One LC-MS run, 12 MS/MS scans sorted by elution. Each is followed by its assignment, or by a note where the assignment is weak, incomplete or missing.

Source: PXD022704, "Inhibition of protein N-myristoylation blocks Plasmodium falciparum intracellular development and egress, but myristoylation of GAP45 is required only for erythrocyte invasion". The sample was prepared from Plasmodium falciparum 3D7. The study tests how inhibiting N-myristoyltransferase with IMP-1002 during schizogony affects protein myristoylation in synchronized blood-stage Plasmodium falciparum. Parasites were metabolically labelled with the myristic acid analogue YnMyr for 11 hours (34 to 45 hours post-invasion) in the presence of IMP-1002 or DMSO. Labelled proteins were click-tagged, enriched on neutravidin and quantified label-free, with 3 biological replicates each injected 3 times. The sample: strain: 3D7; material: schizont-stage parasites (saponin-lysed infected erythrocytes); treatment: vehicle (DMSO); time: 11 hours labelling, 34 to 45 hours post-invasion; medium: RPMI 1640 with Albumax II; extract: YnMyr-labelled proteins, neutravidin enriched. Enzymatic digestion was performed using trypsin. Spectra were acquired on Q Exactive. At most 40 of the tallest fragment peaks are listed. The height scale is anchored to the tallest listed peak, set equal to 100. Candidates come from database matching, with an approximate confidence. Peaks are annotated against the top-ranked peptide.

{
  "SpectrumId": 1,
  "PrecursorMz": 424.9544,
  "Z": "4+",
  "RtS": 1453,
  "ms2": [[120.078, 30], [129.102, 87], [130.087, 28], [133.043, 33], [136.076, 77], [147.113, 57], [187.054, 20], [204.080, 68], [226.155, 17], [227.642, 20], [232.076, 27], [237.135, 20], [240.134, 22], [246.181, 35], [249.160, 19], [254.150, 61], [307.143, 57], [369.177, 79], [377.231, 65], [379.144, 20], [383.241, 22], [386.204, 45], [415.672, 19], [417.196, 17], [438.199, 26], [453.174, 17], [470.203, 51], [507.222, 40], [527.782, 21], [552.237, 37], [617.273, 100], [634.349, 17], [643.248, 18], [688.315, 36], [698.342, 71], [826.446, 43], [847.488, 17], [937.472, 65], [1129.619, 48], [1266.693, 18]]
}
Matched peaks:
129.102 y1-H2O
130.087 y1-NH3
133.043 immonium C(cam)
147.113 y1
226.155 a2
227.642 y4^2
246.181 y2
254.150 b2
369.177 b3
383.241 y3
453.174 internal-DEAH
527.782 y9^2
643.248 b5
698.342 y6
826.446 y7
937.472 y8-H2O
Top candidate: [Delta:H(2)C(2)]-INDC[Carbamidomethyl]NVEKDEAHVK
Estimated confidence: fairly confident
Share of listed intensity explained: 43%
Stretches of unproven order: I1-N2, C4-N5, V6-E7, D9-E10

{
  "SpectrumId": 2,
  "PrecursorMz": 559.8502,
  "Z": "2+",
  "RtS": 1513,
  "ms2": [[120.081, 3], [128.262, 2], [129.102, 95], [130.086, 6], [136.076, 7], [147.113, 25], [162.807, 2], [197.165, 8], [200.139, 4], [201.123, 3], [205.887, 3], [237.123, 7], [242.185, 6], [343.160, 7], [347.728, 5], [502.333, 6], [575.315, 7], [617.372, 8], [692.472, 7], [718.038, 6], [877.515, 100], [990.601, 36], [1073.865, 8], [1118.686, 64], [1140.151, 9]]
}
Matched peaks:
120.081 immonium F
129.102 y1-H2O
130.086 y1-NH3
147.113 y1
242.185 b2
343.160 internal-IN[Deamidated]N
502.333 b4
617.372 b5
877.515 y7
990.601 y8
Top candidate: KIFIN[Deamidated]NIKK
Estimated confidence: fairly confident
Also possible: KIFINN[Deamidated]IKK, doubtful
Molecular formula: C53H91N13O13
Share of listed intensity explained: 67%
Stretches of unproven order: F3-I4, N6-K8

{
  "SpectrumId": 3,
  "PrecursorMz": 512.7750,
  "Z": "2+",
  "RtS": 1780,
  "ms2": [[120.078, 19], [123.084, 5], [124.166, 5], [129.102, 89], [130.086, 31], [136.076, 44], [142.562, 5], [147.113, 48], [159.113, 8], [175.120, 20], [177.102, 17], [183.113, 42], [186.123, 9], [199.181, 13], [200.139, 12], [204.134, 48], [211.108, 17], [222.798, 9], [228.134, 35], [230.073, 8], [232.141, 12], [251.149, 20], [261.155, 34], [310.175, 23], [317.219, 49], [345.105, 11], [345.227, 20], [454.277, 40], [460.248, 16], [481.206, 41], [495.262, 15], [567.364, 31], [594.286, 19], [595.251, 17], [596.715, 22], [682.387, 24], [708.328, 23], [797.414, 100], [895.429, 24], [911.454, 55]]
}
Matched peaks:
129.102 y1-H2O
130.086 y1-NH3
147.113 y1
186.123 y2-H2O
200.139 a2
204.134 y2
211.108 b2-NH3
228.134 b2
251.149 internal-LH
317.219 y3
345.105 internal-NDN[Deamidated]
454.277 y4
481.206 internal-DN[Deamidated]LH
567.364 y5
682.387 y6
708.328 b6
797.414 y7
911.454 y8
Top candidate: LNDN[Deamidated]LHLGK
Estimated confidence: confident
Molecular formula: C44H73N13O15
Share of listed intensity explained: 63%
Stretches of unproven order: none

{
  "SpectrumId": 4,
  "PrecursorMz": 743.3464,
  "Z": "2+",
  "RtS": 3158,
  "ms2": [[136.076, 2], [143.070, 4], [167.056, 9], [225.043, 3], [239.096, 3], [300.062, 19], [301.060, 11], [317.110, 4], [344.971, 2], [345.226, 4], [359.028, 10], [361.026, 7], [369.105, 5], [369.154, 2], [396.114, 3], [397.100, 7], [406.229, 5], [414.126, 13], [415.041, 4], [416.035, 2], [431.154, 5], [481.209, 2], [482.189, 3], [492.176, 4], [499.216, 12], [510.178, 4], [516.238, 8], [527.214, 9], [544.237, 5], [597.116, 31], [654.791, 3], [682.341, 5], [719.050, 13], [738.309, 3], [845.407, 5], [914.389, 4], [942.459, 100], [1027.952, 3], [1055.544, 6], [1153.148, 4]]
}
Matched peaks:
136.076 immonium Y
317.110 b3
406.229 y4
414.126 b4-NH3
431.154 b4
527.214 b5-NH3
544.237 b5
682.341 y6
845.407 y7
942.459 y8
1055.544 y9
Top candidate: SN[Deamidated]NNIPYFETSAK
Estimated confidence: leaning
Also possible: SNN[Deamidated]NIPYFETSAK, doubtful

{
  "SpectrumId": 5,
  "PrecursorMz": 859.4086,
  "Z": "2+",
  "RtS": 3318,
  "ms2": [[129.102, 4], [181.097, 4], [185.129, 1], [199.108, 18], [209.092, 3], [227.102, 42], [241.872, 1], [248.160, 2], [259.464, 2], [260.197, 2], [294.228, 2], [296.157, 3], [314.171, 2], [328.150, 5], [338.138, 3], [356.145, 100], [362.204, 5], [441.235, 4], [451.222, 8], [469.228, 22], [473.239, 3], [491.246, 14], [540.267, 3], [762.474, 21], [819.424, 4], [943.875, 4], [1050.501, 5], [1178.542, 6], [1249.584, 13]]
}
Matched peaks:
129.102 y1-H2O
185.129 internal-IA
199.108 a2
209.092 b2-H2O
227.102 b2
248.160 y2
314.171 internal-AEI
328.150 a3
338.138 b3-H2O
356.145 b3
362.204 y3
441.235 a4
451.222 b4-H2O
469.228 b4
473.239 y4-H2O
491.246 y4
540.267 b5
819.424 y7
1178.542 y10
1249.584 y11
Top candidate: [Delta:H(2)C(2)]-EAEIAETENTLENTK
Estimated confidence: fairly confident
Share of listed intensity explained: 86%
Stretches of unproven order: E1-A2, E6-E8, N9-L11, T14-K15

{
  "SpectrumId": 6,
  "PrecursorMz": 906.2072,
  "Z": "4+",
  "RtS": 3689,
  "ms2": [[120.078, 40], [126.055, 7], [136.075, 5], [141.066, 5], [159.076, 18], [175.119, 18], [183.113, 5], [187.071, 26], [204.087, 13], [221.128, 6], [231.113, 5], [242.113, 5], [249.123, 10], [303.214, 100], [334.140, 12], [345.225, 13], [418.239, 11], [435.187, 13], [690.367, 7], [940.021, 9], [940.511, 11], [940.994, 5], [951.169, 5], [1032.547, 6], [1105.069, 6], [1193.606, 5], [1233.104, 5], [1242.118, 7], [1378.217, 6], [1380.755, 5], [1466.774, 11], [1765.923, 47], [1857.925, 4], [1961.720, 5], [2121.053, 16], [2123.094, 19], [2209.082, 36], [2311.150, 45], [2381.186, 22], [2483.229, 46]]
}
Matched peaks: nothing assigned
Top candidate: unidentified

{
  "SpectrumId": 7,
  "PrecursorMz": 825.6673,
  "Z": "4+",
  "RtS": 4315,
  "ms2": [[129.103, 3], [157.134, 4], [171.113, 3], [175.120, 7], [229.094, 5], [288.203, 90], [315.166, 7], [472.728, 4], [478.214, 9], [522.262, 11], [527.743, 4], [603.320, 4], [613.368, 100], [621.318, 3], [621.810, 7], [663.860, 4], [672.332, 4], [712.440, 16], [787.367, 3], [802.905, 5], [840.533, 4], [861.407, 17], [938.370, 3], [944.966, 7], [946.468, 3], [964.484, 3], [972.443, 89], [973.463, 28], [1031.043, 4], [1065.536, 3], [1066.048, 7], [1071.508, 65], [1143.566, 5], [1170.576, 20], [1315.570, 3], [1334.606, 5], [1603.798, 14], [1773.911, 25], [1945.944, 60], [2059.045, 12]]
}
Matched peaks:
171.113 internal-VA
175.120 y1
229.094 b2
288.203 y2
478.214 b9-NH3^2
527.743 b10-NH3^2
613.368 y5
621.318 b12^2
663.860 y11^2
672.332 b6
712.440 y6
787.367 b7
802.905 y13^2
840.533 y7
944.966 y16^2
964.484 y17-H2O^2
972.443 b9
1065.536 y19^2
1071.508 b10
1170.576 b11
1945.944 y17
2059.045 y18
Top candidate: NNDKVTDGQVVAIGNGIYDEN[Deamidated]NQKVPIDLR
Estimated confidence: doubtful
Also possible: NNDKVTDGQVVAIGNGIYDENN[Deamidated]QKVPIDLR, doubtful; NNDKVTDGQVVAIGN[Deamidated]GIYDENNQKVPIDLR, doubtful; NNDKVTDGQVVAIGNGIYDENNQ[Deamidated]KVPIDLR, doubtful

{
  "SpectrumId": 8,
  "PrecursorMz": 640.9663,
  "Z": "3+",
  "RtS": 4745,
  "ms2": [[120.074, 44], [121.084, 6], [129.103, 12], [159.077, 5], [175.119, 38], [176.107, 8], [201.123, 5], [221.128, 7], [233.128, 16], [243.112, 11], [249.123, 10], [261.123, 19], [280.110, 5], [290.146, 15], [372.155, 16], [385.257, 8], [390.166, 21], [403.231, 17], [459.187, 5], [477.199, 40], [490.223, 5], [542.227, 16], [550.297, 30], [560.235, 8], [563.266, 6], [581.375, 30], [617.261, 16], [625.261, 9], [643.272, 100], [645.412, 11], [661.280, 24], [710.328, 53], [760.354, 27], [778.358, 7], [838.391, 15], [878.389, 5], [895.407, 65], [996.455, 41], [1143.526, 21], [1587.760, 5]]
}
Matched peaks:
159.077 internal-TG
175.119 y1
201.123 internal-TV
221.128 internal-FT-CO
233.128 a2
243.112 b2-H2O
249.123 internal-FT
261.123 b2
290.146 y2
372.155 b3-H2O
390.166 b3
403.231 y3
459.187 b4-H2O
477.199 b4
490.223 y8-NH3^2
550.297 y4
560.235 b5-H2O
563.266 y9-H2O^2
661.280 b6-H2O
710.328 y5
760.354 b7-H2O
778.358 b7
838.391 y6
878.389 y7-NH3
895.407 y7
996.455 y8
1143.526 y9
Top candidate: [Delta:H(2)C(2)]-FSESTTVFTGQC[Carbamidomethyl]FIDR
Estimated confidence: fairly confident
Share of listed intensity explained: 66%
Stretches of unproven order: F1-S2, T5-V7

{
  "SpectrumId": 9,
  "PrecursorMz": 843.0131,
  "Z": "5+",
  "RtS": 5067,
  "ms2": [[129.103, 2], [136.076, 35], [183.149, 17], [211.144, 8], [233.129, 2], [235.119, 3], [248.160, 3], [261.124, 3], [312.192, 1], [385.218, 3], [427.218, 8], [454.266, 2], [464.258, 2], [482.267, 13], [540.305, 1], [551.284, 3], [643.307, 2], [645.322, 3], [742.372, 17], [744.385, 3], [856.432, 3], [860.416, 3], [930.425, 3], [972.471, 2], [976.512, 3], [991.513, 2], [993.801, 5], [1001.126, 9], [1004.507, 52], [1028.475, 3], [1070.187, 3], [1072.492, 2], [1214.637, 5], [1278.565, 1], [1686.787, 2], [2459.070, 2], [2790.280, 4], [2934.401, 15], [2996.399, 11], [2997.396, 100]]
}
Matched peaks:
129.103 y1-H2O
136.076 immonium Y
183.149 internal-PL-CO
211.144 internal-PL
233.129 y4-NH3^2
235.119 internal-PH
248.160 y2
261.124 internal-PY
312.192 internal-PLT
385.218 y3
427.218 internal-PLTD
464.258 y4-H2O
482.267 y4
643.307 internal-PYPN[Deamidated]GI
645.322 internal-PN[Deamidated]GIVY
742.372 b7
856.432 y7
976.512 a9
1004.507 b9
1028.475 y9
1214.637 b11
1278.565 y11
2997.396 y27
Top candidate: VPYPN[Deamidated]GIVYPLPLTDIHNSLAADNDKNSYGDLM[Oxidation]NPHTK
Estimated confidence: tentative

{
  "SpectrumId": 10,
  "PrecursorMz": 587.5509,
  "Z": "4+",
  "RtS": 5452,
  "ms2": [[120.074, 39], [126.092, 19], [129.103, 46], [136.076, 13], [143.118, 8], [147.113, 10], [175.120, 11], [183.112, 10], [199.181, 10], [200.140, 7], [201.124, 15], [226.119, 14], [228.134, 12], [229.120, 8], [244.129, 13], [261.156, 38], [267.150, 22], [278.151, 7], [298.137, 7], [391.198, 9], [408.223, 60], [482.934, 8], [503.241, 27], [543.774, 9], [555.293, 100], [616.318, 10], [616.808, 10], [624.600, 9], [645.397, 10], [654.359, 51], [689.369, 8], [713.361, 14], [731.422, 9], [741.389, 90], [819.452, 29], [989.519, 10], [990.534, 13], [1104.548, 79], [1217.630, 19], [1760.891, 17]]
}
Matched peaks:
129.103 y1-H2O
147.113 y1
183.112 internal-SL-H2O
200.140 a2
201.124 internal-SL
228.134 b2
229.120 internal-LN[Deamidated]
244.129 y2-NH3
261.156 y2
278.151 y4^2
298.137 b3-NH3
391.198 y3-NH3
408.223 y3
503.241 b9^2
543.774 b10-H2O^2
555.293 y4
654.359 y5
689.369 internal-PHNVLQ
741.389 y6
1104.548 b10
1217.630 b11
Top candidate: LNSLN[Deamidated]NPHNVLQNFSVFFNK
Estimated confidence: doubtful
Also possible: LNSLNN[Deamidated]PHNVLQNFSVFFNK, doubtful; LNSLNNPHN[Deamidated]VLQNFSVFFNK, doubtful; LN[Deamidated]SLNNPHNVLQNFSVFFNK, doubtful

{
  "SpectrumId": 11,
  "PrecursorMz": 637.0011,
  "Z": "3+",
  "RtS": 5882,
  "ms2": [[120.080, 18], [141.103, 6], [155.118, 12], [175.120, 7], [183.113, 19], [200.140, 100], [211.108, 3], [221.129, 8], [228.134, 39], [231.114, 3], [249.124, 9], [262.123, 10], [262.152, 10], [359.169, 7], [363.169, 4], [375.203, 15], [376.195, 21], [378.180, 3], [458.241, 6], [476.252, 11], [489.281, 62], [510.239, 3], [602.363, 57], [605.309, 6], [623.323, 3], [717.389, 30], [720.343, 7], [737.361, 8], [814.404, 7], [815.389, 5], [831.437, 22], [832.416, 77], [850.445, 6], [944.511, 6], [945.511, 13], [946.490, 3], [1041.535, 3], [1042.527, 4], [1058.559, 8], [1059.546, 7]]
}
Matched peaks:
120.080 immonium F
175.120 y1
200.140 a2
211.108 b2-NH3
221.129 internal-FT-CO
228.134 b2
231.114 internal-FT-H2O
249.124 internal-FT
262.152 y2
359.169 y3-NH3
363.169 internal-TFN
375.203 b3
376.195 y3
458.241 b4-H2O
476.252 b4
489.281 y4
510.239 internal-FTFN
602.363 y5
605.309 b5-H2O
623.323 b5
717.389 y6
720.343 b6-NH3
737.361 b6
814.404 y7-H2O
815.389 y7-NH3
832.416 y7
850.445 b7
945.511 y8
946.490 b8-H2O
1041.535 y9-H2O
1042.527 y9-NH3
1059.546 y9
Top candidate: NIFTFNLNLN[Deamidated]DILNSR
Estimated confidence: tentative
Also possible: NIFTFNLNLN[Deamidated]DIINSR, tentative

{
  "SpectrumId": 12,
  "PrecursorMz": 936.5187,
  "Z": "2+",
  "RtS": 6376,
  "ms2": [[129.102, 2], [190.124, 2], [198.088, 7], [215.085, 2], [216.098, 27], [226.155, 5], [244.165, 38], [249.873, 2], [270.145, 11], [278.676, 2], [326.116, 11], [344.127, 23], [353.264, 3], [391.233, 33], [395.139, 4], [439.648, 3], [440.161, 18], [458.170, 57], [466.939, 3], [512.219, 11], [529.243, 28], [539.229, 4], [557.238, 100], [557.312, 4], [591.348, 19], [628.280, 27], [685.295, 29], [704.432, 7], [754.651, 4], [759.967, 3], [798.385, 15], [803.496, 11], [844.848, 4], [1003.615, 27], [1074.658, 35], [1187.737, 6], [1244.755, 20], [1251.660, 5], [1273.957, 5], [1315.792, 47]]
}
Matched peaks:
129.102 y1-H2O
198.088 internal-TN-H2O
215.085 a2
216.098 internal-TN
226.155 y2-H2O
244.165 y2
326.116 b3-H2O
344.127 b3
391.233 y3
440.161 b4-H2O
458.170 b4
529.243 a5
539.229 b5-H2O
557.238 b5
591.348 y5
628.280 b6
685.295 b7
704.432 y6
798.385 b8
803.496 y7
1003.615 y9
1074.658 y10
1187.737 y11
1244.755 y12
1315.792 y13
Top candidate: C[Pyro-carbamidomethyl]VTNVAGLASLVISLFPK
Estimated confidence: leaning